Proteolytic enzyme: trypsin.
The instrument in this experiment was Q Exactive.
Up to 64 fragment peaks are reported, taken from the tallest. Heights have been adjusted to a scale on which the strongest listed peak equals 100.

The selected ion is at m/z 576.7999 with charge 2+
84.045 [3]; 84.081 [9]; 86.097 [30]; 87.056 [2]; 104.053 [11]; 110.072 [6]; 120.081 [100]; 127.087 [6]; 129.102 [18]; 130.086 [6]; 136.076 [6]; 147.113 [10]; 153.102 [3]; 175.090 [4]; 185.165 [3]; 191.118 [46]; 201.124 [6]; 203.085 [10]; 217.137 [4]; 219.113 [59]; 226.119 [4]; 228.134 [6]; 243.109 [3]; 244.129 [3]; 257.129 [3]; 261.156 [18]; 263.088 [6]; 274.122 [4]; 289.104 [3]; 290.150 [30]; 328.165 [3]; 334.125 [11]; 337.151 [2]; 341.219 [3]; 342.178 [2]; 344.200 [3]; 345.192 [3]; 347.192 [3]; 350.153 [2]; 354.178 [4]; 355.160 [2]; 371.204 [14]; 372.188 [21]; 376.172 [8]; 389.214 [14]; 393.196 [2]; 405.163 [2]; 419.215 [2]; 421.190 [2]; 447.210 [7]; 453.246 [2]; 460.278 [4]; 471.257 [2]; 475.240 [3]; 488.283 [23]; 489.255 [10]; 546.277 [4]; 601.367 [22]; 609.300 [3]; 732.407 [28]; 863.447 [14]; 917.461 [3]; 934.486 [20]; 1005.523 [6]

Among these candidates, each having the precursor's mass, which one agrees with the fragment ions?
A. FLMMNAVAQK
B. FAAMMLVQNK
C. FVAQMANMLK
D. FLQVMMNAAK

Candidate B. Ion matches (b and y): 3 for A, 12 for B, 3 for C and 5 for D.

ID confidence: 0.99
Interpreted peaks: y1 at 147.113; y2 at 261.156; y3 at 389.214; y4 at 488.283; y5 at 601.367; y6 at 732.407; y7 at 863.447; y8 at 934.486; y9 at 1005.523; b2 at 219.113; b3 at 290.150; b4 at 421.190; y1-H2O at 129.102; y1-NH3 at 130.086; y2-NH3 at 244.129; y3-H2O at 371.204; y3-NH3 at 372.188; y4-NH3 at 471.257; y8-NH3 at 917.461; a2 at 191.118; a4 at 393.196; int. AM-CO at 175.090; int. AM at 203.085; int. VQ at 228.134; int. QN at 243.109; int. MM at 263.088; int. AAM at 274.122; int. AMM at 334.125; int. LVQ at 341.219; int. VQN at 342.178; int. MLV at 344.200; int. MML at 376.172; int. AAMM at 405.163; int. AMML at 447.210; int. MMLV at 475.240; imm(Q-NH3) at 84.045; imm(K-NH3) at 84.081; imm(L/I) at 86.097; imm(N) at 87.056; imm(M) at 104.053; imm(F) at 120.081